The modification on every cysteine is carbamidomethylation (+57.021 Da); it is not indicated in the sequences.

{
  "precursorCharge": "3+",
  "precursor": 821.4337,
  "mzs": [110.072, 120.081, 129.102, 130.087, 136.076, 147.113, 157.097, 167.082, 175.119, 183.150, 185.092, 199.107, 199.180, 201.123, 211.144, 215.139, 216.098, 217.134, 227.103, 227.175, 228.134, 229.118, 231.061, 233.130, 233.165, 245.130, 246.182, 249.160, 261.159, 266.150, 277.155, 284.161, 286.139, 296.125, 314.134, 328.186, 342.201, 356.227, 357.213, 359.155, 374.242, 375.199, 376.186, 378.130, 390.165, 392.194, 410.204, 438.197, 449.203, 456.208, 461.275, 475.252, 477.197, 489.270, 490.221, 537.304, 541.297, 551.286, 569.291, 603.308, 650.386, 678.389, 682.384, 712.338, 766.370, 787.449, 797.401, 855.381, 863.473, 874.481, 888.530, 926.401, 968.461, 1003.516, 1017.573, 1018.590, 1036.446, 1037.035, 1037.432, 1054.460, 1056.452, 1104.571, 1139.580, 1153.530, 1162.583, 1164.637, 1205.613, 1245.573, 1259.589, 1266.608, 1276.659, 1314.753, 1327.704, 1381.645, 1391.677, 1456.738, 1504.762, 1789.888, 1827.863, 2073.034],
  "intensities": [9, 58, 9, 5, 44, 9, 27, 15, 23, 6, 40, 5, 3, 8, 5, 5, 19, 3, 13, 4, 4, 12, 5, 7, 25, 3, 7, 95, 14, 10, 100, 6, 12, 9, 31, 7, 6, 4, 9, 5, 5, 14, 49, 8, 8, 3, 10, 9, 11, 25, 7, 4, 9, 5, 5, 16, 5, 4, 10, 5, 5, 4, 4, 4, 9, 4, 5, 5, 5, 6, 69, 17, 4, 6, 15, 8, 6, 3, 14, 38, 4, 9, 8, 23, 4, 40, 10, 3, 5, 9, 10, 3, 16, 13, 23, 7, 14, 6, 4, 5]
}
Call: IYIPSVGDIIDATTESHIYQVK
Match probability: 99%
PTMs: none; Calculated mass: 2461.2741 Da; Mass error: +2.1 ppm; Matched intensity: 37%; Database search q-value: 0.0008; From protein: Cleavage and polyadenylation specificity factor subunit 2 (LOC118275421, A0A9R0DDK4); Residues: 578-599; Species: Spodoptera frugiperda; Observed mass: 2461.279 Da; Order not shown by the fragments: I1-Y2, P4-V6, G7-I9
Peaks accounted for:
b2: 277.155
a2: 249.160
imm(Y): 136.076
PSVGD internal: 456.208
y12: 1391.677
y4: 537.304
y13: 1504.762
GDI internal: 286.139
y10: 1205.613
y11: 1276.659
PSVGDI internal: 569.291
PSV-H2O internal: 266.150
y9: 1104.571
y1-H2O: 129.102
y3-NH3: 357.213
y1: 147.113
imm(H): 110.072
y2: 246.182
DII internal: 342.201
y7: 874.481
y16: 1789.888
PSV internal: 284.161
y8: 1003.516
y5: 650.386
y10(2+): 603.308
y19: 2073.034
SVGD internal: 359.155
y1-NH3: 130.087
y3: 374.242
y6: 787.449
y3-H2O: 356.227
y19(2+): 1037.035

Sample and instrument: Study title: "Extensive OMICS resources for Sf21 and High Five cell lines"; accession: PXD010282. Species listed for the study: Spodoptera frugiperda and Trichoplusia ni. Recorded for this sample: strain: Sf21; material: cells; extract: tryptic peptides, high pH reversed-phase prefractionated; method: MaxQuant Andromeda peak list, HCD FTMS. Enzyme used for proteolysis: trypsin. Processing: isotope clusters collapsed and converted to charge 1; other peaks left as measured.